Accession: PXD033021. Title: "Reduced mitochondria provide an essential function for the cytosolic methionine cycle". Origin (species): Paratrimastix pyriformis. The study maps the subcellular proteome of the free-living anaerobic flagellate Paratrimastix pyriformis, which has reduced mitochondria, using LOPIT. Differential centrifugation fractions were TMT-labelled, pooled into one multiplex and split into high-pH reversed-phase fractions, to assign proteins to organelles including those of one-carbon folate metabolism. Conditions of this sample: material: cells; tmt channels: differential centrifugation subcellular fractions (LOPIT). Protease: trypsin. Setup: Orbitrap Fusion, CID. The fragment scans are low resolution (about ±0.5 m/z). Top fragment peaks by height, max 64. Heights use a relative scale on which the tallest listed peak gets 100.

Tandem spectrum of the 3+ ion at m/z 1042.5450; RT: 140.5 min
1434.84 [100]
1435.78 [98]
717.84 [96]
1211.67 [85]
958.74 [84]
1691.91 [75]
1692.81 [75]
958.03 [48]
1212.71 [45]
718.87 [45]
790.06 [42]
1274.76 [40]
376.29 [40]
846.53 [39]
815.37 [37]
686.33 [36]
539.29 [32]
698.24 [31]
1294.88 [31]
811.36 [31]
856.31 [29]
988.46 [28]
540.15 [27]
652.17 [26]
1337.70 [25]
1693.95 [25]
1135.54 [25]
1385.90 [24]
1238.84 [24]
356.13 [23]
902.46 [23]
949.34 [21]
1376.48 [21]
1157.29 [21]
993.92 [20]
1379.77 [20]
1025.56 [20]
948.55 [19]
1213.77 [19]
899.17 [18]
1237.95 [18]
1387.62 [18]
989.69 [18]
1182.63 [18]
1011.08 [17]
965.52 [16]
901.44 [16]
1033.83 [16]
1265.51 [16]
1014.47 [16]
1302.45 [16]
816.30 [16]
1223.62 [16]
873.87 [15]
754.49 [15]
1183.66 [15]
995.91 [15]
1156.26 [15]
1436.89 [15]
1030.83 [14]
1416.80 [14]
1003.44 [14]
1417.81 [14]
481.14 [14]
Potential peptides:
#1 NLQPAQYGPLEPAGAAIPTTFSSQFYK(tmt), secure
Precursor error: +1.9 ppm
Explained intensity: 59%
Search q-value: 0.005
Measured neutral mass: 3124.613 Da
Residues the ladder does not order: N1-Q3, P4-Q6, G8-E11, P12-A13, G14-A15, S23-Q24
Labelled peaks: b3 at 356.13; y1 at 376.29; y2 at 539.29; b6 at 652.17; y3 at 686.33; y10^2 at 717.84; b15^2 at 754.49; b16^2 at 790.06; b7 at 815.37; b7 iso1 at 816.30; b17^2 at 846.53; y14^2 at 873.87; y5 at 901.44; y16^2 at 958.03; y6 at 988.46; b20^2 at 995.91; y7 at 1135.54; y20^2 at 1156.26; b11 at 1211.67; b11 iso1 at 1212.71; y21^2 at 1237.95; y9 at 1337.70; b13 at 1379.77; y24^2 at 1385.90; y10-H2O at 1416.80; y10-H2O iso1 at 1417.81; y10 at 1434.84; y10 iso1 at 1435.78; b17 at 1691.91; b17 iso1 at 1692.81